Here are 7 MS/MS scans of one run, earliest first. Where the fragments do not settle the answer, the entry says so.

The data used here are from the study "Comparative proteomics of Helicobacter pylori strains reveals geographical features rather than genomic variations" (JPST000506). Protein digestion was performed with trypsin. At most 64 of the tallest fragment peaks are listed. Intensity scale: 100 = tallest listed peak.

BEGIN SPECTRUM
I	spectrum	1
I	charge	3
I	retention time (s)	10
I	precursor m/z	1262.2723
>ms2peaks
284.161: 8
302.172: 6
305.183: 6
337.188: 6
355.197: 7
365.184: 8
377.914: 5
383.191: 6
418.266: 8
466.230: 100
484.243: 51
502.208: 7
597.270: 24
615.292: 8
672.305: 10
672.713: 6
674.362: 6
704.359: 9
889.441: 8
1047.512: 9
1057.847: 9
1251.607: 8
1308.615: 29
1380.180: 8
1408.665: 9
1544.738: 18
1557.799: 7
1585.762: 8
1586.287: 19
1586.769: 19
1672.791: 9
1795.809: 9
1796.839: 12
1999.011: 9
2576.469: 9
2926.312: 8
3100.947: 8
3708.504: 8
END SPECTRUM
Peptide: (-17.03)-QASITMGPSGNGGAAGAFLDAALAQHVFNSANAGNDLSAK
Confidence in the match: 90%
Calculated monoisotopic mass: 3783.7911 Da | Bond coverage: 14 of 39
Annotated peaks:
y3+: 305.183
y4+: 418.266
y7+: 704.359
y9+: 889.441
y11+: 1047.512
y13+: 1308.615
y15+: 1544.738
y16+: 1672.791
y20+: 1999.011
y25++: 1251.607
y34++: 1585.762
b4+: 383.191
b5+: 484.243
b6+: 615.292
b7+: 672.305
b4-H2O+: 365.184
b5-H2O+: 466.230
b6-H2O+: 597.270
a4+: 355.197
SIT-H2O internal: 284.161
SIT internal: 302.172

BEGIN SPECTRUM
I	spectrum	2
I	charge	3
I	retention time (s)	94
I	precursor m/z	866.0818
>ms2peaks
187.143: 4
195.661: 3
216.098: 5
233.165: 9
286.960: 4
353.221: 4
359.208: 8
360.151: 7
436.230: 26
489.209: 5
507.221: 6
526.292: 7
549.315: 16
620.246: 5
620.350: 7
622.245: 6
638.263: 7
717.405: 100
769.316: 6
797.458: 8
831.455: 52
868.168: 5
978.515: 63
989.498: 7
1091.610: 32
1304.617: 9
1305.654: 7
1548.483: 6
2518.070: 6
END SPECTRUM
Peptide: GSQSFMFGYGAGTDVLFNPAIFNR
Confidence in the match: 90%
Calculated monoisotopic mass: 2595.2216 Da | Bond coverage: 10 of 23
Annotated peaks:
y3+: 436.230
y4+: 549.315
y5+: 620.350
y6+: 717.405
y6++: 359.208
y7+: 831.455
y8+: 978.515
y9+: 1091.610
b4+: 360.151
b5+: 507.221
b6+: 638.263
b5-H2O+: 489.209
b6-H2O+: 620.246
SQ internal: 216.098

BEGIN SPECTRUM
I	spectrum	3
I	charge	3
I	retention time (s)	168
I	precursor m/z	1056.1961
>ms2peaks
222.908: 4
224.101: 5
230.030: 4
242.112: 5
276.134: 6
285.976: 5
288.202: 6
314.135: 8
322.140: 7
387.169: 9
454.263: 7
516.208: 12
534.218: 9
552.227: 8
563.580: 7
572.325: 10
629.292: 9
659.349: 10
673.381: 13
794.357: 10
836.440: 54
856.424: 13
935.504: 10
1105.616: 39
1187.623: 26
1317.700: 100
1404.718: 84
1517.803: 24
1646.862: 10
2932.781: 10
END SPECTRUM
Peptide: YGTTEIEPALATSWEISPDGLVYTFHLR
Confidence in the match: 90%
Calculated monoisotopic mass: 3165.5659 Da | Bond coverage: 13 of 27
Annotated peaks:
y2+: 288.202
y4+: 572.325
y5+: 673.381
y6+: 836.440
y7+: 935.504
y9+: 1105.616
y11+: 1317.700
y11++: 659.349
y12+: 1404.718
y13+: 1517.803
y14+: 1646.862
b3+: 322.140
b5+: 552.227
b7+: 794.357
b5-H2O+: 534.218
PALAT internal: 454.263

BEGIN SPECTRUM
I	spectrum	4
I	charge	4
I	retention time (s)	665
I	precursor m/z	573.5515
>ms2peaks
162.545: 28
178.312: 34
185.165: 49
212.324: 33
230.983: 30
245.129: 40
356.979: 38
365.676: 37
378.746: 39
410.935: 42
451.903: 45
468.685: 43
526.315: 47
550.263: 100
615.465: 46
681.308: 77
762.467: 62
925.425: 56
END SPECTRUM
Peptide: EVILALLEATQNAPFMATC(+57.02)AK
Confidence in the match: 60%
Annotated peaks:
y5+: 550.263
y6+: 681.308
y8+: 925.425
b5+: 526.315

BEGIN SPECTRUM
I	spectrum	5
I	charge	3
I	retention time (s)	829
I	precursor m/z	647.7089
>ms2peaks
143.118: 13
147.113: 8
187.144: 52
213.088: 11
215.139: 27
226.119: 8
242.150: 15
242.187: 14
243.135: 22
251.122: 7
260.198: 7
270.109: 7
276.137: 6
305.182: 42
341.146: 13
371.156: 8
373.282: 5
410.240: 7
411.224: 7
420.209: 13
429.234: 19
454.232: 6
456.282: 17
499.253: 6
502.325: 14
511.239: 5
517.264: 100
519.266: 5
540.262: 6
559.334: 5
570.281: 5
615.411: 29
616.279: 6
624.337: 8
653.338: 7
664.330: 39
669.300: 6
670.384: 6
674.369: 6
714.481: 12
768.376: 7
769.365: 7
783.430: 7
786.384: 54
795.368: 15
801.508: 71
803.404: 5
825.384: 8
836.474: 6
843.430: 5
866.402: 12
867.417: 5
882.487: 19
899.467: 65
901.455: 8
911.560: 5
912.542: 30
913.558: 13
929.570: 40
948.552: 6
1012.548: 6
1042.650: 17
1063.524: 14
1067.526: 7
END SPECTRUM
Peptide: M(+15.99)KPQDIGIIQSVLEIIK
Confidence in the match: 99%
Calculated monoisotopic mass: 1940.1016 Da | Bond coverage: 12 of 16
Annotated peaks:
y1+: 147.113
y2+: 260.198
y3+: 373.282
y3++: 187.144
y4+: 502.325
y5+: 615.411
y6+: 714.481
y7+: 801.508
y8+: 929.570
y9+: 1042.650
b2+: 276.137
b5+: 616.279
b7+: 786.384
b8+: 899.467
b9+: 1012.548
y2-H2O+: 242.187
y8-H2O+: 911.560
y8-NH3+: 912.542
y8-H2O++: 456.282
b7-H2O+: 768.376
b7-NH3+: 769.365
b9-CH4SO+: 948.552
PQ internal: 226.119
IQ internal: 242.150
LE internal: 243.135
PQD internal: 341.146
SVLE internal: 429.234
PQDI internal: 454.232
PQDIGI internal: 624.337
Probably mixed in: TLLKPDDVM(+15.99)DGVASMIHEVGIEAMFPDGTK [z=5] - b2+ 215.139, y3+ 305.182, y4+ 420.209, y5+ 517.264, y6+ 664.330, b7+ 783.430, y7+ 795.368

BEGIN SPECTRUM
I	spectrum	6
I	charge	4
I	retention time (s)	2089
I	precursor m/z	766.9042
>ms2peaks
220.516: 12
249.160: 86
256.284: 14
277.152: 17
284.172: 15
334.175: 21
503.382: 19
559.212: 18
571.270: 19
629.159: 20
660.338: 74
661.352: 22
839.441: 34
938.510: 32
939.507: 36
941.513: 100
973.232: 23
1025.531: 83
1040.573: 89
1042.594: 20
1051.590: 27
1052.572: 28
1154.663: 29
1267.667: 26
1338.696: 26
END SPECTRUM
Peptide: APYTNLPIAVLVNGGSASASEIVAGALQDHK selected as M+1
Confidence in the match: 55%
Next best: APYTDLPIAVLVNGGSASASEIVAGALQDHK - 30%
Annotated peaks under the best match:
y2+: 284.172
y8+: 839.441
y9+: 938.510
y10+: 1051.590
y12+: 1267.667
y13+: 1338.696
b6+: 660.338
b9+: 941.513
b10+: 1040.573
y9+ isotope: 939.507

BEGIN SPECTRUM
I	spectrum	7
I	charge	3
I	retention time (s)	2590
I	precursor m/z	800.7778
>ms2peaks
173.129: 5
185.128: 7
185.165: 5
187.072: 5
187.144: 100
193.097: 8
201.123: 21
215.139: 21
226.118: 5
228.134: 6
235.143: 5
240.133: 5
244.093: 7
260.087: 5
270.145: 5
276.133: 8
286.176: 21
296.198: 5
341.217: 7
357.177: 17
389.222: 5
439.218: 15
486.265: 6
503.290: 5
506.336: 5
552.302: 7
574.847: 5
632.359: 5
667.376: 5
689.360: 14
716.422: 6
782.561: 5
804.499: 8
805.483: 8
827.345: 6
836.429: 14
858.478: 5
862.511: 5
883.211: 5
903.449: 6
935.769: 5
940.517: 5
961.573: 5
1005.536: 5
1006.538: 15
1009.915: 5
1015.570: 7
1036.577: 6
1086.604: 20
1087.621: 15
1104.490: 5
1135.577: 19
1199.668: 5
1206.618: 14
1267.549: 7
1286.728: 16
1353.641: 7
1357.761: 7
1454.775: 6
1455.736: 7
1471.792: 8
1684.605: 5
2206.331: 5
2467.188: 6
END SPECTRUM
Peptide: DAIGLFQIANASIATTILTHTTK
Confidence in the match: 90%
Calculated monoisotopic mass: 2399.3060 Da | Bond coverage: 9 of 22
Annotated peaks:
y4+: 486.265
y9+: 1015.570
y10+: 1086.604
y12+: 1286.728
y13+: 1357.761
y14+: 1471.792
b2+: 187.072
b4+: 357.177
b8+: 858.478
y14-NH3+: 1454.775